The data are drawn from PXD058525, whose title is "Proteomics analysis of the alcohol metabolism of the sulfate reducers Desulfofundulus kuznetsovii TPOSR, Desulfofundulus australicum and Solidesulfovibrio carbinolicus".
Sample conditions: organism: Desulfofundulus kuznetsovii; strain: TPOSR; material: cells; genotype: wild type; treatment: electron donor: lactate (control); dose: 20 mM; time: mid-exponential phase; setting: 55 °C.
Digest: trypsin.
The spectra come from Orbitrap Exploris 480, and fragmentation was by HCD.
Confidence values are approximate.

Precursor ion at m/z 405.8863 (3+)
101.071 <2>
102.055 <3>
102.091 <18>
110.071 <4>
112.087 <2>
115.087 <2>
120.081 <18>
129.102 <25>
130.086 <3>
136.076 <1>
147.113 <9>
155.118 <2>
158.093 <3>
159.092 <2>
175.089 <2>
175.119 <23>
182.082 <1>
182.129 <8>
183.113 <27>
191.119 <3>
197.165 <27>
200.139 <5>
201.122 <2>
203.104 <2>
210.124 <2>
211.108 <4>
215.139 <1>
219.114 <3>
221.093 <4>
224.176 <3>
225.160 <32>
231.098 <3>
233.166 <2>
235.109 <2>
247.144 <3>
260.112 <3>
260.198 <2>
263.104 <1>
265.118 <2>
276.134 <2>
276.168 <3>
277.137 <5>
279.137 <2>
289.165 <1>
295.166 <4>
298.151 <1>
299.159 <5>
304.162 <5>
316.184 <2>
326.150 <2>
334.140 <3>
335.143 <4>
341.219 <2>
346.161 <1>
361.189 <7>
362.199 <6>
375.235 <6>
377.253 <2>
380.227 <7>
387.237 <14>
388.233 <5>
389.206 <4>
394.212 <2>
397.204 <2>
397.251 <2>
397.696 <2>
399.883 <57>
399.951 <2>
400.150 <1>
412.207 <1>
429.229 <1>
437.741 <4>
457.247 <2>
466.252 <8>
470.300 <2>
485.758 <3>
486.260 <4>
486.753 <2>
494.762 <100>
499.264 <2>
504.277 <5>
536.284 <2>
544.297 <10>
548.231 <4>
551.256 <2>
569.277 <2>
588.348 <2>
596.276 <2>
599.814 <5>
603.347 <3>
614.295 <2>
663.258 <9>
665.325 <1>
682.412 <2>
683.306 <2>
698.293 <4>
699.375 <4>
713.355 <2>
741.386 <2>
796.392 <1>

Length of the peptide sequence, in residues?
It has 11 residues.

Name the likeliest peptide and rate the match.
QVGGDRVEVTR [99%]

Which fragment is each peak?
175.119 (y1), 276.168 (y2), 375.235 (y3), 504.277 (y4), 603.347 (y5), 380.227 (y6 2+), 437.741 (y7 2+), 466.252 (y8 2+), 494.762 (y9 2+), 544.297 (y10 2+), 158.093 (y1-NH3), 429.229 (y7-NH3 2+), 457.247 (y8-H2O 2+), 485.758 (y9-H2O 2+), 210.124 (b2-H2O), 211.108 (b2-NH3), 596.276 (b6-NH3), 298.151 (b6-H2O 2+), 412.207 (b8-H2O 2+), 101.071 (a1), 200.139 (a2), 399.883 (precursor-H2O 3+), 183.113 (internal-VT-H2O), 201.122 (internal-VT), 102.055 (E immonium), 112.087 (R-NH3 immonium)

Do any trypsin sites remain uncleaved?
1, on the C-terminal side of R6.

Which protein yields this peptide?
ABC transporter substrate-binding protein (GFC01_12765, A0A6N7ISS7, Desulfofundulus thermobenzoicus), residues 50 to 60; it is shared, with other genes numbering 1.